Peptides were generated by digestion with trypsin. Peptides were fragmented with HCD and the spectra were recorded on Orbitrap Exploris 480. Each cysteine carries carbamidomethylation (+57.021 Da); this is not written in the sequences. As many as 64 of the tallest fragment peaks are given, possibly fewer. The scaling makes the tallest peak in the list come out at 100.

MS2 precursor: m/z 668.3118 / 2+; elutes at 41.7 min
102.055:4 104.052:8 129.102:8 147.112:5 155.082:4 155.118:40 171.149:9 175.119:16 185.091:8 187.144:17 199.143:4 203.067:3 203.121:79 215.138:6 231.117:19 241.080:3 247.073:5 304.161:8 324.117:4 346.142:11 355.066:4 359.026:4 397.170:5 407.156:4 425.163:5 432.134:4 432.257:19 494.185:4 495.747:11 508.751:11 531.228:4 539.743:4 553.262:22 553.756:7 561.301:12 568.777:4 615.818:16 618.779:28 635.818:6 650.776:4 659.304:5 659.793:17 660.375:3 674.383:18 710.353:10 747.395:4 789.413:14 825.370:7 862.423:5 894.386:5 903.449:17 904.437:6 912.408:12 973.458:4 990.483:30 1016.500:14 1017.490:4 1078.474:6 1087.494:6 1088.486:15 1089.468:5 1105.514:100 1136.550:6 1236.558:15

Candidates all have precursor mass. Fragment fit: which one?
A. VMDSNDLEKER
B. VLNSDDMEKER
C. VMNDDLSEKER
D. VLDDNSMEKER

A: VMDSNDLEKER. Matches among the b and y ions: 15 for A, 6 for B, 9 for C and 6 for D.

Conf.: confident
Identified fragments:
mz,ion
175.119,y1
304.161,y2
432.257,y3
561.301,y4
674.383,y5
789.413,y6
903.449,y7
990.483,y8
495.747,y8^2
1105.514,y9
553.262,y9^2
1236.558,y10
618.779,y10^2
231.117,b2
346.142,b3
973.458,y8-NH3
1087.494,y9-H2O
1088.486,y9-NH3
203.121,a2
659.304,p-H2O^2
659.793,p-NH3^2
203.067,internal-DS
247.073,internal-MD
432.134,internal-DSND
102.055,imm. E
104.052,imm. M